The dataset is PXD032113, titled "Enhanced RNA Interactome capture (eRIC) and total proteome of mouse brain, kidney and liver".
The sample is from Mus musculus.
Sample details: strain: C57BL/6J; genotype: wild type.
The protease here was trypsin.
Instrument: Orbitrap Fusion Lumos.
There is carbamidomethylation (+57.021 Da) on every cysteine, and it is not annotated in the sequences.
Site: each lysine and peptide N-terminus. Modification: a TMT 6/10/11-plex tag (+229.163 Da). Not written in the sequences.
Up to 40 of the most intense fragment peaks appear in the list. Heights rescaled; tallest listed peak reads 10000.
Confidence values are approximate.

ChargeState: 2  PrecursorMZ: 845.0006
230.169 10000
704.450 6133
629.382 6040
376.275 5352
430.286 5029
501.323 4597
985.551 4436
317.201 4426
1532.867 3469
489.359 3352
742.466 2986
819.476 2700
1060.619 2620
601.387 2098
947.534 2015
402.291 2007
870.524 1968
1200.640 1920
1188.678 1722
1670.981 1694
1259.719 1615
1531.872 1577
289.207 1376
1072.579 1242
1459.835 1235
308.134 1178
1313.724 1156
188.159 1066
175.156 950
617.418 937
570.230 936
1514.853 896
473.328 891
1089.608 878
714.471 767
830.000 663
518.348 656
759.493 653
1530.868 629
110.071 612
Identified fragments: y1 +K (376.275), y2 +L (489.359), y3 +Q (617.418), y4 +S (704.450), y5 +D (819.476), y6 +Q (947.534), y7 +L (1060.619), y8 +Q (1188.678), y9 +A (1259.719), b1 +S (317.201), b2 +L (430.286), b3 +A (501.323), b4 +Q (629.382), b5 +L (742.466), b6 +Q (870.524), b7 +D (985.551), b8 +S (1072.579), b9 +Q (1200.640), b10 +L (1313.724), a1 (289.207), a2 (402.291), a3 (473.328), a4 (601.387), a5 (714.471), tag ion (230.169)
First choice: SLAQLQDSQLK
P(correct): 99%
PTMs: only the fixed ones
Chemical formula: C68[13C]8H131N17[15N]2O23
Monoisotopic mass: 1687.9874 Da
Source protein: Golgin subfamily A member 4 (Golga4, Q91VW5)
Neutral mass: 1687.987 Da
Stretches of unproven order: none